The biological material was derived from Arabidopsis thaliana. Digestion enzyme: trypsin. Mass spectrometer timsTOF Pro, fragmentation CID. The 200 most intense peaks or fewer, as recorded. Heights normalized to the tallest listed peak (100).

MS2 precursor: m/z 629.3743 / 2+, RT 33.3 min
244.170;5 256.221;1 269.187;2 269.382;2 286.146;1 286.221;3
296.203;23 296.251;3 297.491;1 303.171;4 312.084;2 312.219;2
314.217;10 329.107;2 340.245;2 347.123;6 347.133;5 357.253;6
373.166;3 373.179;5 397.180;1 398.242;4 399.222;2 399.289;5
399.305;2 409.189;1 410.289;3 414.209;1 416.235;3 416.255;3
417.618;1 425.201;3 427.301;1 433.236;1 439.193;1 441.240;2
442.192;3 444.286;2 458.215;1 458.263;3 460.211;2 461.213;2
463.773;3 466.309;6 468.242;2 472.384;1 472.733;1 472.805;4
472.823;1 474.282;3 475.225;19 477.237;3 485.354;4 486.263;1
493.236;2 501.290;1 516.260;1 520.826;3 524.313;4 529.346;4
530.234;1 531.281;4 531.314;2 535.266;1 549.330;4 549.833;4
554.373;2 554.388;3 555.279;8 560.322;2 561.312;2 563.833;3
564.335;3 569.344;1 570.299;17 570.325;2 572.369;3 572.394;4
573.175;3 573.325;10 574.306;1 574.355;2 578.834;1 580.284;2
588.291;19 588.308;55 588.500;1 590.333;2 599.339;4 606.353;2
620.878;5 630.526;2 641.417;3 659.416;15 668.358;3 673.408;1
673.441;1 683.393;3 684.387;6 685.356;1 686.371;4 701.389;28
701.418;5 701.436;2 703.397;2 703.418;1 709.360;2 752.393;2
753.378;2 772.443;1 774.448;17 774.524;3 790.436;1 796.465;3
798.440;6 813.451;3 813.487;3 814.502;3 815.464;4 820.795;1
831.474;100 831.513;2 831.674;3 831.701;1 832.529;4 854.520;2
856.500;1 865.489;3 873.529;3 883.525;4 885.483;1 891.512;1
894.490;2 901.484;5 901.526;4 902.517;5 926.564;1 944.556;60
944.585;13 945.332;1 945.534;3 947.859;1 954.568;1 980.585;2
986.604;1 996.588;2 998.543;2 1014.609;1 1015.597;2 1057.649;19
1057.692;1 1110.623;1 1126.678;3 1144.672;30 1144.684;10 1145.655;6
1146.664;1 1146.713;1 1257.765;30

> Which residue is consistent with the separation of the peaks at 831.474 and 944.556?
The gap amounts to 113.082; the matching residue is leucine or isoleucine (L/I) at residue mass 113.084.

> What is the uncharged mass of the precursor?
1256.734 Da, calculated as (m/z − 1.00728) × 2.

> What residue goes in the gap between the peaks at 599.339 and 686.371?
A difference of 87.032 is observed; it matches serine (S), residue mass 87.032.

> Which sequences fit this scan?
ISIIGDSSKLPK (very strong)

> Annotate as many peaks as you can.
244.170 y2, 357.253 y3, 485.354 y4, 572.369 y5, 659.416 y6, 774.448 y7, 831.474 y8, 416.235 y8++, 944.556 y9, 1057.649 y10, 1144.672 y11, 314.217 b3, 427.301 b4, 599.339 b6, 686.371 b7, 901.484 b9, 1014.609 b10, 554.373 y5-H2O, 641.417 y6-H2O, 813.451 y8-H2O, 463.773 y9-H2O++, 1126.678 y11-H2O, 563.833 y11-H2O++, 564.335 y11-NH3++, 296.203 b3-H2O, 466.309 b5-H2O, 668.358 b7-H2O, 996.588 b10-H2O, 286.221 a3, 986.604 a10, 620.878 precursor-NH3++, 303.171 internal SSK, 347.123 internal GDSS, 416.255 internal SSKL

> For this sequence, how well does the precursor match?
Calc. m/z 629.3743, error 0.0 ppm.

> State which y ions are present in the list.
y2, y3, y4, y5, y6, y7, y8, y9, y10 and y11.